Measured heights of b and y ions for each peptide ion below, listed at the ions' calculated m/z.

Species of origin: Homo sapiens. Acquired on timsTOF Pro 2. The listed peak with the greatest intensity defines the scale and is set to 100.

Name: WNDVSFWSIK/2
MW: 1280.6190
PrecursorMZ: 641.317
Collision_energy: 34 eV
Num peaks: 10
347.229 49 y3+
416.156 58 b3+
515.225 74 b4+
533.308 88 y4+
680.377 73 y5+
749.325 51 b6+
767.409 54 y6+
866.477 100 y7+
981.504 62 y8+
1095.547 80 y9+

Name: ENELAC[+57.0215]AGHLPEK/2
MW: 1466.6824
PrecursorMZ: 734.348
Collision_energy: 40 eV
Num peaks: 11
244.093 85 b2+
373.135 86 b3+
373.208 78 y3+
486.219 77 b4+
623.351 61 y5+
680.373 88 y6+
751.410 43 y7+
845.346 70 b8+
911.440 100 y8+
982.405 49 b9+
982.477 43 y9+

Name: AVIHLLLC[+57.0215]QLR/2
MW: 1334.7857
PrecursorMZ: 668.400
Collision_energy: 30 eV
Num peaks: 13
416.262 24 y3+
421.256 90 b4+
534.340 53 b5+
576.292 50 y4+
647.424 50 b6+
689.376 65 y5+
760.508 20 b7+
802.460 100 y6+
915.544 35 y7+
1048.597 25 b9+
1052.603 11 y8+
1161.681 25 b10+
1165.687 15 y9+